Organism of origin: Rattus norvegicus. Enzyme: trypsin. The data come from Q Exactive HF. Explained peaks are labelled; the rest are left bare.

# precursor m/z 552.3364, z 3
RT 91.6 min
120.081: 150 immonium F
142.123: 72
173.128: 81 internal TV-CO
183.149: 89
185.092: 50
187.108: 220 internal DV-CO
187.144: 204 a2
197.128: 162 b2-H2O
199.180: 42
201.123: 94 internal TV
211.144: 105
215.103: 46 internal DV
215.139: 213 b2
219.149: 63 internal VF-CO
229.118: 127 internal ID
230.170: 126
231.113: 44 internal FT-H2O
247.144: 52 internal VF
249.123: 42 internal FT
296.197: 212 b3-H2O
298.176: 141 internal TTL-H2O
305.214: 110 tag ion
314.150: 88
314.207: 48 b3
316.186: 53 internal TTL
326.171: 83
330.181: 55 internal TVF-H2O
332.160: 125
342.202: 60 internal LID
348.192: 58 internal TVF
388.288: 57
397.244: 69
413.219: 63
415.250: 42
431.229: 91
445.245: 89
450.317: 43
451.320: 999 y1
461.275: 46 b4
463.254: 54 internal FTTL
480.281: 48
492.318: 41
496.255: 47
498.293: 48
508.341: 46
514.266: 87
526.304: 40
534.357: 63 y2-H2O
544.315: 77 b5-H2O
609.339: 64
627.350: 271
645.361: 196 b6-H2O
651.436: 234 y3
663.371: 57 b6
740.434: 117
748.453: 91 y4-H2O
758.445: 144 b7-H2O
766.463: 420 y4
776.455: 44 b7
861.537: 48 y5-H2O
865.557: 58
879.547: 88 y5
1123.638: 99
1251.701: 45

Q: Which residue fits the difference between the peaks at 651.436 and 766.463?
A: The gap equals 115.027 and corresponds to aspartate (D), which has a residue mass of 115.027.

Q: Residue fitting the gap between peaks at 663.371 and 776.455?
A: Subtraction gives 113.084, which matches the residue mass of leucine or isoleucine (L/I) (113.084).

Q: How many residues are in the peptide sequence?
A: 12 amino acid residues.

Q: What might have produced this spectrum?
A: LTVFTTLIDVTK[TMTpro] (very strong, 99%)